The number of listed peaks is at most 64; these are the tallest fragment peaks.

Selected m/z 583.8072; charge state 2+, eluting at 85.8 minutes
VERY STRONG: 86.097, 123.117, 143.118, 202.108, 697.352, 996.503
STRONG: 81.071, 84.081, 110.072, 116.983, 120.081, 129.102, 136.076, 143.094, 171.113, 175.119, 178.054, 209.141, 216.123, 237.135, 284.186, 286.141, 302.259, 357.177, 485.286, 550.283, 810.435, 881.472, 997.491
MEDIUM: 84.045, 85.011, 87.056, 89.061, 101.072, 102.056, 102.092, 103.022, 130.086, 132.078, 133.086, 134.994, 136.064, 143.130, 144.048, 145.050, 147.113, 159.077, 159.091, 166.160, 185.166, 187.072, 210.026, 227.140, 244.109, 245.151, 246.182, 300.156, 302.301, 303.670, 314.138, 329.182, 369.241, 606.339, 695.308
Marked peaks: y1 +R at 175.12, y4 +MML at 550.28, y5 +F at 697.35, y6 +I at 810.44, y7 +A at 881.47, y8 +D at 996.50, b2 +AV at 171.11, b3 +D at 286.14, b4 +A at 357.18, a2 at 143.12, a4 at 329.18, internal DA-CO at 159.08, internal DA at 187.07, internal DAI at 300.16, immonium L/I at 86.10, immonium F at 120.08
Ranking:
1. AVDAIFMMLR (99%)
Modifications: none
Theoretical neutral mass: 1165.5988 Da
Mass error: +0.9 ppm
Bond coverage: 6 of 9
Source protein: Obg-like ATPase 1 (OLA1, D8LSE9)
Location: 117-126
Neutral mass: 1165.600 Da

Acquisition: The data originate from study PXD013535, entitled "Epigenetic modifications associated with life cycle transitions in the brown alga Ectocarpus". The specimen is from Ectocarpus siliculosus. The sample: strain: Ec32; material: histones from isolated nuclei; extract: acid-extracted histones, SDS-PAGE gel band, protease digest. Protease: trypsin. Spectra from Q Exactive HF-X, fragmentation method HCD.